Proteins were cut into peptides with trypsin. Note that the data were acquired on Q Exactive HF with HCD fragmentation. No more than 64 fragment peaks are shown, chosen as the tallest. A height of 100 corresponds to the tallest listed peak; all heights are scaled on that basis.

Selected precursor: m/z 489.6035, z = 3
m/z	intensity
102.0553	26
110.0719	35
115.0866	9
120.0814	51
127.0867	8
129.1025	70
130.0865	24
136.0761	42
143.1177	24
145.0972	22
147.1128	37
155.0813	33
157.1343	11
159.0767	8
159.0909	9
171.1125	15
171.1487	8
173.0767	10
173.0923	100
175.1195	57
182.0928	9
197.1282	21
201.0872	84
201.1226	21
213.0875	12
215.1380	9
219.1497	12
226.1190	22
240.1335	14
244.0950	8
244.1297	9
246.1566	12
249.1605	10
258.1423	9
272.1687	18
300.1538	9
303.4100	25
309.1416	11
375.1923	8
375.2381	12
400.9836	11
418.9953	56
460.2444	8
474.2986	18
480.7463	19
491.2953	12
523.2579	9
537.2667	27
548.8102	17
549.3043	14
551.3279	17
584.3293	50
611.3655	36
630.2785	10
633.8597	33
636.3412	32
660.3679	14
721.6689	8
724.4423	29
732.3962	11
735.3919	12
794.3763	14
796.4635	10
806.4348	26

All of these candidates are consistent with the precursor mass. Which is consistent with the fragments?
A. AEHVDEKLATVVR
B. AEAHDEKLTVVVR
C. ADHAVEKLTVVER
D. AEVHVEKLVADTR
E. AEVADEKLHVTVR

Answer: E
Matching b and y ions: 4 for A, 3 for B, 1 for C, 5 for D and 11 for E.

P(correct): 99%
Peak annotations: y1 175.1195 | y3 375.2381 | y4 474.2986 | y5 611.3655 | y6 724.4423 | y8²⁺ 491.2953 | y9²⁺ 548.8102 | y10²⁺ 584.3293 | y11²⁺ 633.8597 | b2 201.0872 | b3 300.1538 | a2 173.0923 | immonium E 102.0553 | immonium H 110.0719